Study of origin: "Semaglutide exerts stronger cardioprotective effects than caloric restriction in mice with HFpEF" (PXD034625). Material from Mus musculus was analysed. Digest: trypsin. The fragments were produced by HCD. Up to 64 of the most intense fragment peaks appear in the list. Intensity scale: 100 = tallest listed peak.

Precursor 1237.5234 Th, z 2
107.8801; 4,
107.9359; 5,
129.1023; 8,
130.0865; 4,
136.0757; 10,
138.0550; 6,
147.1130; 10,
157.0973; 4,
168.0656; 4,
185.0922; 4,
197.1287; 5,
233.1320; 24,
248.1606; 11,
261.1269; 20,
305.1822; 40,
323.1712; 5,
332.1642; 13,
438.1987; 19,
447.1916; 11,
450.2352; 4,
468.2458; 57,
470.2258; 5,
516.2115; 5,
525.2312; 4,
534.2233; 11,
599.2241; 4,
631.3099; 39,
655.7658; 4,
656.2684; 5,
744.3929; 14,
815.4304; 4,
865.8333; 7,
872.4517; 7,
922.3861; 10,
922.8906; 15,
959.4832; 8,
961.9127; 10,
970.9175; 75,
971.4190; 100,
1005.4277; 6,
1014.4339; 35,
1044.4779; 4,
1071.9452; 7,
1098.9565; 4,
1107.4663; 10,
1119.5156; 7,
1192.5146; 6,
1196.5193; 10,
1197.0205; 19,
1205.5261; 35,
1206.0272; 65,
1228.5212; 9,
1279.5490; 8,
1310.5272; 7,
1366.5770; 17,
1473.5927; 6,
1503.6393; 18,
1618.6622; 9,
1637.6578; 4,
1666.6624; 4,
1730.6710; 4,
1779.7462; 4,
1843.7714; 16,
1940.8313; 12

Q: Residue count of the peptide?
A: It contains 22 residues.

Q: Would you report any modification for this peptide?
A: Yes, the peptide has oxidation on M1, carbamidomethylation on C12 and carbamidomethylation on C13.

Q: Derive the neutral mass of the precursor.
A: 2473.032 Da, the result of (m/z minus 1.00728) times 2.

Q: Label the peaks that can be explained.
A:
y1	147.1130
y2	248.1606
y3	305.1822
y4	468.2458
y5	631.3099
y6	744.3929
y7	815.4304
y8	872.4517
y9	959.4832
y10	1119.5156
y11	1279.5490
y12	1366.5770
y13	1503.6393
y14	1618.6622
y17	1940.8313
y17(2+)	970.9175
y18(2+)	1014.4339
y19(2+)	1071.9452
y20(2+)	1107.4663
b2	261.1269
b3	332.1642
b4	447.1916
b5	534.2233
b9	971.4190
b16	1730.6710
b16(2+)	865.8333
y1-H2O	129.1023
y1-NH3	130.0865
y4-H2O	450.2352
y17-H2O(2+)	961.9127
y18-H2O(2+)	1005.4277
y20-NH3(2+)	1098.9565
b2-CH4SO	197.1287
b5-CH4SO	470.2258
b5-H2O	516.2115
b10-CH4SO	1044.4779
b16-CH4SO	1666.6624
b17-CH4SO	1779.7462
a2	233.1320
prec-CH4SO(2+)	1205.5261
prec-H2O(2+)	1228.5212
SP-CO internal	157.0973
SP internal	185.0922
PPQ internal	323.1712
PPQD internal	438.1987
immonium Y	136.0757
prec-CH4SO(2+) M+1	1206.0272

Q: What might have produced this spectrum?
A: M[+15.9949]LADSPPQDHSC[+57.0215]C[+57.0215]SGALYYGTK
ID confidence: near certain, 99%

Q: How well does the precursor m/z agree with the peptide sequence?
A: Calculated m/z: 1237.5247; error: -1.0 ppm.